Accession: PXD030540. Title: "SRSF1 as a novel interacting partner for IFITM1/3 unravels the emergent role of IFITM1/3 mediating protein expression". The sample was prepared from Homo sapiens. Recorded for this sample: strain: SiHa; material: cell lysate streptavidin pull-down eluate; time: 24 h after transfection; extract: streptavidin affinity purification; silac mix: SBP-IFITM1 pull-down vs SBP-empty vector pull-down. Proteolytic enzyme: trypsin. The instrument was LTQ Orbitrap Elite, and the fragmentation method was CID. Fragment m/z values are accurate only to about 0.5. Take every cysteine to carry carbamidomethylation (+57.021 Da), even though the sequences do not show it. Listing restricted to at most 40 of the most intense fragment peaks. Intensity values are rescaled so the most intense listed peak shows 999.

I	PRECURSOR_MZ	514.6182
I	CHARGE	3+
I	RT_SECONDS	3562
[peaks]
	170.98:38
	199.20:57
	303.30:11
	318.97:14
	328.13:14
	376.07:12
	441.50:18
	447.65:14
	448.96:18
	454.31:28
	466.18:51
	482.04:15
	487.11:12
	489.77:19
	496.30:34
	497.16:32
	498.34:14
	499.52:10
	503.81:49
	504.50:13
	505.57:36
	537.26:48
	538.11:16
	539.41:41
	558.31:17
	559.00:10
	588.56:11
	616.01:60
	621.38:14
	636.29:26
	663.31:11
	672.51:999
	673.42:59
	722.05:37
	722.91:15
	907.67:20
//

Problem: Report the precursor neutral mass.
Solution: 1540.833 Da, calculated as (m/z − 1.00728) × 3.

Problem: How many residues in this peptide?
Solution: Residues: 12.

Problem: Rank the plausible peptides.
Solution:
#1 VVLDDK(+6)DYFLFR(+6) (99%)

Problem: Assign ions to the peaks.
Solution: 672.51 [y10^2+], 616.01 [y9^2+], 199.20 [b2], 722.05 [y11^2+]

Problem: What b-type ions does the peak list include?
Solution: b2.